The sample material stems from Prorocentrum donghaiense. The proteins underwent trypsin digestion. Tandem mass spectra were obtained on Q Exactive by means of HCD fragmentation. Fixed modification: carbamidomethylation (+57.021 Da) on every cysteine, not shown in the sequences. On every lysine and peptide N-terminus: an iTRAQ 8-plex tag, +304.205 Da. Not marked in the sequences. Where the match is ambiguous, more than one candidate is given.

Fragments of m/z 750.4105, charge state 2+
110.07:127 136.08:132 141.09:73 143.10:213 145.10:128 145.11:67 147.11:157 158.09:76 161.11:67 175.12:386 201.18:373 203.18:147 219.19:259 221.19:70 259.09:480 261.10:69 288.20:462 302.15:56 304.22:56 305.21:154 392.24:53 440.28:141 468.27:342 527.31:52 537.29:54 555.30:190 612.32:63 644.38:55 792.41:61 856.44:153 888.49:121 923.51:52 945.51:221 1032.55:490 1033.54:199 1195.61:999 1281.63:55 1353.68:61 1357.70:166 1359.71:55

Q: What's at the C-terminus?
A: Arginine, written R.

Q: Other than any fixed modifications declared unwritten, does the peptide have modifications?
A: No reportable modification.

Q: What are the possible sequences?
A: YSGPFVQEIR
Reliability: 0.99

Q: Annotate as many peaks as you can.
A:
175.12  y1
288.20  y2
644.38  y5
888.49  y7
945.51  y8
1032.55  y9
468.27  b1
555.30  b2
612.32  b3
856.44  b5
158.09  y1-NH3
537.29  b2-H2O
1195.61  b8-NH3
440.28  a1
527.31  a2
302.15  internal GPF
136.08  immonium Y
305.21  intact tag

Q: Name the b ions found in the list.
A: b1, b2, b3 and b5.

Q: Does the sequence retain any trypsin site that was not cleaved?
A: No missed sites.

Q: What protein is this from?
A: GED domain-containing protein (PCOR1329_LOCUS62958, A0ABN9W4I1, Prorocentrum cordatum), residues 103 to 112.

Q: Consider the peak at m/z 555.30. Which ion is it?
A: Peak at m/z 555.30, assigned b2: the first 2 residues (YS), charge 1+.